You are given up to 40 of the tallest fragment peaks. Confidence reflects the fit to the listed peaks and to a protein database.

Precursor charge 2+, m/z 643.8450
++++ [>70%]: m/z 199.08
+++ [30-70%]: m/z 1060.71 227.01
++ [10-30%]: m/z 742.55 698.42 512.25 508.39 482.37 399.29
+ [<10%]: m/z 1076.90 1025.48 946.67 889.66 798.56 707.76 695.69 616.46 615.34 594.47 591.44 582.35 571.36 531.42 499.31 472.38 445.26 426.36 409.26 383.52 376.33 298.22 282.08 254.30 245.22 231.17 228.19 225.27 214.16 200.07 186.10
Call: IIGGGM[Oxidation]AYTFLK
Assignment confidence: 99%
Lower-ranked matches: -
Modified residues: oxidation on M6; Chemical formula: C60H95N13O16S; Monoisotopic mass: 1285.6740 Da; Mass error: +1.1 ppm; Explained intensity: 24%; Cleavages seen: 6 of 11; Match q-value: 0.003; Protein match: Phosphoglycerate kinase 2 (Pgk2, P09041); Protein positions: 235-246; Taxon: Mus musculus; Observed mass: 1285.675 Da; Order not fixed by the main ion series: T9-K12
Annotation: 508.39 is y4+; 742.55 is y6+ +AY; 889.66 is y7+ +M[Oxidation]; 445.26 is y7++; 946.67 is y8+ +G; 1060.71 is y10+ +GG; 616.46 is b7+

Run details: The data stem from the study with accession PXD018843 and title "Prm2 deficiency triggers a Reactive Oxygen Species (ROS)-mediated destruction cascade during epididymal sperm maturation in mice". This one is from Mus musculus. Proteins were subjected to digestion with trypsin. MS instrument: LTQ Orbitrap Elite | fragmentation: CID. The fragment scans are low resolution (about ±0.5 m/z).